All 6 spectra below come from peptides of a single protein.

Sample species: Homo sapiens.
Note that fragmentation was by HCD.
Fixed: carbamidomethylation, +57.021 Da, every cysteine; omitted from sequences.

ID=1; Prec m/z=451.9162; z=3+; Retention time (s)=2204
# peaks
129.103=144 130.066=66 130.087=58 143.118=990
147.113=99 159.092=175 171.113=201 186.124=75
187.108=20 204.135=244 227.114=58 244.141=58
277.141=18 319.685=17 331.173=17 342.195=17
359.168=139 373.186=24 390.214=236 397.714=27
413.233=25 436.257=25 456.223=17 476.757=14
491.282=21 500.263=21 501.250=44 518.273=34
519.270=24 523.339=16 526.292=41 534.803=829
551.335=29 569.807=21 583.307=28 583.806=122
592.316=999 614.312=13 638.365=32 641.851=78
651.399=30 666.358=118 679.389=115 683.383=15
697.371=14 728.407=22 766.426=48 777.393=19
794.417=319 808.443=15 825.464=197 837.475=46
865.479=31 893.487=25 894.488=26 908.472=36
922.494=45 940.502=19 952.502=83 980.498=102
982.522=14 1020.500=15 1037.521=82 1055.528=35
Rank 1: AVN[Deamidated]SRPPLQWGK (confident, 99%)
Assignments:
129.103,y1-H2O
130.087,y1-NH3
143.118,a2
147.113,y1
159.092,imm. W
171.113,b2
186.124,y2-H2O
187.108,y2-NH3
204.135,y2
244.141,internal-SR
359.168,internal-N[Deamidated]SR
373.186,y3-NH3
390.214,y3
413.233,y7²⁺
436.257,internal-PPLQ
456.223,internal-N[Deamidated]SRP
491.282,y8²⁺
500.263,y4-H2O
501.250,y4-NH3
518.273,y4
526.292,y9-NH3²⁺
534.803,y9²⁺
583.307,y10-H2O²⁺
583.806,y10-NH3²⁺
592.316,y10²⁺
641.851,y11²⁺
728.407,y6
808.443,y7-NH3
825.464,y7

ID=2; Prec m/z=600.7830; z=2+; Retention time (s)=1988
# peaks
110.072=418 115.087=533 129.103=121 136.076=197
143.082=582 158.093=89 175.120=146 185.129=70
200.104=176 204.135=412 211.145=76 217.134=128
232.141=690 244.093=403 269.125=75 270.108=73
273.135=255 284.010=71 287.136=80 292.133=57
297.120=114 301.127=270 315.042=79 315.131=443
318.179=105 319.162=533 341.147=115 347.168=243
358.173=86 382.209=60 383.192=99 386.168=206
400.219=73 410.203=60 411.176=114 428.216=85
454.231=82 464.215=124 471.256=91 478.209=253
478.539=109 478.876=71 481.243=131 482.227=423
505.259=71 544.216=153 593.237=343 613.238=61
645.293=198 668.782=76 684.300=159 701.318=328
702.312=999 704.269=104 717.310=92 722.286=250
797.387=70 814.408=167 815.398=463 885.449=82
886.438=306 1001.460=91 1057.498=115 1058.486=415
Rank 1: AAGDALGYYN[Deamidated]GK (confident, 99%)
Assignments:
115.087,a2
129.103,y1-H2O
136.076,imm. Y
143.082,b2
185.129,internal-AL
200.104,b3
204.135,y2
244.093,internal-AGD
287.136,a4
297.120,b4-H2O
315.131,b4
319.162,y3
358.173,a5
386.168,b5
464.215,y4-H2O
481.243,b6-H2O
482.227,y4
645.293,y5
702.312,y6
815.398,y7
886.438,y8
1001.460,y9
1058.486,y10

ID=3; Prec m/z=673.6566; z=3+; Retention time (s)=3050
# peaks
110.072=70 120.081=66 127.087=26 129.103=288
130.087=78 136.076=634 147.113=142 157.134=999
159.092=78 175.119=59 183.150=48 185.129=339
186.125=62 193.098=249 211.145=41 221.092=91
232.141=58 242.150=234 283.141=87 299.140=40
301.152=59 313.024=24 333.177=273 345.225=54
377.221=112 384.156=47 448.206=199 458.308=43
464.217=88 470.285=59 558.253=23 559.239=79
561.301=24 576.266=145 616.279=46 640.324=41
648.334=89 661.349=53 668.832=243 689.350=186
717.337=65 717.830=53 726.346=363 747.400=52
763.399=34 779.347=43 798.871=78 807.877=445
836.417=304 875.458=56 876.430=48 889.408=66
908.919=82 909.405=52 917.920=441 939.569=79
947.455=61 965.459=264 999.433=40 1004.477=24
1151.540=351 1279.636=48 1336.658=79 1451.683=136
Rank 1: ALGYYN[Deamidated]GKWEFLQDGEK (confident, 99%)
Assignments:
120.081,imm. F
129.103,y1-H2O
130.087,y1-NH3
136.076,imm. Y
147.113,y1
157.134,a2
159.092,imm. W
185.129,b2
186.125,internal-GK
193.098,internal-GY-CO
221.092,internal-GY
242.150,b3
301.152,internal-N[Deamidated]GK
333.177,y3
384.156,internal-GYY
448.206,y4
464.217,internal-YN[Deamidated]GK
558.253,y5-H2O
559.239,y5-NH3
576.266,y5
640.324,y10²⁺
668.832,y11²⁺
689.350,y6
717.337,y12-H2O²⁺
717.830,y12-NH3²⁺
726.346,y12²⁺
798.871,y13-H2O²⁺
807.877,y13²⁺
836.417,y7
889.408,y14²⁺
908.919,y15-H2O²⁺
909.405,y15-NH3²⁺
917.920,y15²⁺
947.455,y8-H2O
965.459,y8
1151.540,y9
1279.636,y10
1336.658,y11
1451.683,y12

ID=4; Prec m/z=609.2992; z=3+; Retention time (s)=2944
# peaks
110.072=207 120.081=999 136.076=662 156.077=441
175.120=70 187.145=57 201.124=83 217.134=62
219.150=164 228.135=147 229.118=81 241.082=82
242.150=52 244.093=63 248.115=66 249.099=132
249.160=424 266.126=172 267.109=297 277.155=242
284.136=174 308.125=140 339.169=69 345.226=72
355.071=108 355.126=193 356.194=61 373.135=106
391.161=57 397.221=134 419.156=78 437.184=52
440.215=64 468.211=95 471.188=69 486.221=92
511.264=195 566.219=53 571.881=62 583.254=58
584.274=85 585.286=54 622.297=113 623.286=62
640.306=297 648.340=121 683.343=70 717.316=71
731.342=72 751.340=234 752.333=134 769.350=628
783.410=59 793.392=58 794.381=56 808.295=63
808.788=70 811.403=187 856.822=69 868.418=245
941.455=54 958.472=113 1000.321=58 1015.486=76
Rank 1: YIVQSGYFVEENLQH (confident, 99%)
Assignments:
110.072,imm. H
120.081,imm. F
136.076,imm. Y
156.077,y1
201.124,internal-VE-CO
228.135,internal-VQ
229.118,internal-VE
242.150,internal-LQ
244.093,internal-EN
249.160,a2
266.126,y2-H2O
267.109,y2-NH3
277.155,b2
284.136,y2
308.125,internal-SGY
355.126,internal-EEN-H2O
356.194,internal-NLQ
373.135,internal-EEN
397.221,y3
486.221,internal-EENL
511.264,y4
622.297,y5-H2O
623.286,y5-NH3
640.306,y5
648.340,b6
717.316,y12-NH3²⁺
751.340,y6-H2O
769.350,y6
783.410,a7
793.392,b7-H2O
794.381,b7-NH3
811.403,b7
868.418,y7
958.472,b8
1015.486,y8

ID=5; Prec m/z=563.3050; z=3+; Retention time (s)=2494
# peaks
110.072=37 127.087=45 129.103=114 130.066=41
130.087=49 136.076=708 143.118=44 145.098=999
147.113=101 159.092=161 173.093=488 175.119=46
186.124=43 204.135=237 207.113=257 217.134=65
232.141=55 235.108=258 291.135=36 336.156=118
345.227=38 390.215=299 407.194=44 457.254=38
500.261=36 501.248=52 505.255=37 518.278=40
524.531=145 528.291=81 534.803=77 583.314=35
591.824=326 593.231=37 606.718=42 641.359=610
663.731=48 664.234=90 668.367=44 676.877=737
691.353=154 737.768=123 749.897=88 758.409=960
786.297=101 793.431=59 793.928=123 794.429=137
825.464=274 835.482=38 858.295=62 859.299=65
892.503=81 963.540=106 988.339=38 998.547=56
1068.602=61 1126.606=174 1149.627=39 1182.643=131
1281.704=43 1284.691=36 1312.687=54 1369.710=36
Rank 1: TAYAVNSRPPLQWGK (confident, 99%)
Assignments:
129.103,y1-H2O
130.087,y1-NH3
136.076,imm. Y
145.098,a2
147.113,y1
159.092,imm. W
173.093,b2
186.124,y2-H2O
204.135,y2
207.113,internal-AY-CO
235.108,internal-AY
336.156,b3
390.215,y3
407.194,b4
457.254,internal-VNSR
500.261,y4-H2O
501.248,y4-NH3
518.278,y4
534.803,y9²⁺
583.314,y10-NH3²⁺
591.824,y10²⁺
641.359,y11²⁺
668.367,y12-NH3²⁺
676.877,y12²⁺
749.897,y13-NH3²⁺
758.409,y13²⁺
793.928,y14²⁺
794.429,y14²⁺ 13C
825.464,y7
1068.602,y9
1182.643,y10
1281.704,y11

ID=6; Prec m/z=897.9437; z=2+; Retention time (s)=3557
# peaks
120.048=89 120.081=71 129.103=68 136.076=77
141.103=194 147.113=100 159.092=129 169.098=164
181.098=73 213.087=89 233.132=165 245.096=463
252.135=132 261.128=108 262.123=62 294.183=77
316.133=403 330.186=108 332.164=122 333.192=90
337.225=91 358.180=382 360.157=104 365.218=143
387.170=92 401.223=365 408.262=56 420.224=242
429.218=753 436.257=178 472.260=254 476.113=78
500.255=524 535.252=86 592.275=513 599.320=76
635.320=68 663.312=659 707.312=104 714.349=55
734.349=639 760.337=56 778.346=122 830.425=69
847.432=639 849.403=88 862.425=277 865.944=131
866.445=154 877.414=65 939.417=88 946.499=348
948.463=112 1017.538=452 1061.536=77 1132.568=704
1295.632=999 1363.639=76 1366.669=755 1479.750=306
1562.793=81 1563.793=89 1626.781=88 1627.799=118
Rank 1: APM[Oxidation]IAYDAVLAAGDSWK (confident, 99%)
Assignments:
129.103,y1-H2O
136.076,imm. Y
141.103,a2
147.113,y1
159.092,imm. W
169.098,b2
233.132,internal-M[Oxidation]I-CO
245.096,internal-PM[Oxidation]
252.135,b3-CH4SO
261.128,internal-M[Oxidation]I
316.133,b3
332.164,internal-M[Oxidation]IA
333.192,y2
358.180,internal-PM[Oxidation]I
365.218,b4-CH4SO
401.223,a4
420.224,y3
429.218,b4
436.257,b5-CH4SO
472.260,a5
500.255,b5
535.252,y4
592.275,y5
599.320,b6-CH4SO
635.320,a6
663.312,b6
707.312,internal-PM[Oxidation]IAYD
714.349,b7-CH4SO
734.349,y7
760.337,b7-H2O
778.346,b7
830.425,y16-CH4SO²⁺
847.432,y8
862.425,y16²⁺
865.944,precursor-CH4SO²⁺
866.445,precursor-CH4SO²⁺ 13C
946.499,y9
1017.538,y10
1061.536,b10
1132.568,b11
1295.632,y12
1366.669,y13
1479.750,y14
1562.793,y15-CH4SO
1563.793,y15-CH4SO 13C
1626.781,y15

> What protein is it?
ADP-ribosylhydrolase ARH1 (ADPRH, P54922).

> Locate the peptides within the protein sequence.
AAGDALGYYNGK (12-23), ALGYYNGKWEFLQDGEK (16-32), TAYAVNSRPPLQWGK (179-193), AVNSRPPLQWGK (182-193), YIVQSGYFVEENLQH (205-219), APMIAYDAVLAAGDSWK (274-290).

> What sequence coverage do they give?
The peptides include 68 of the 357 residues of the protein (19%).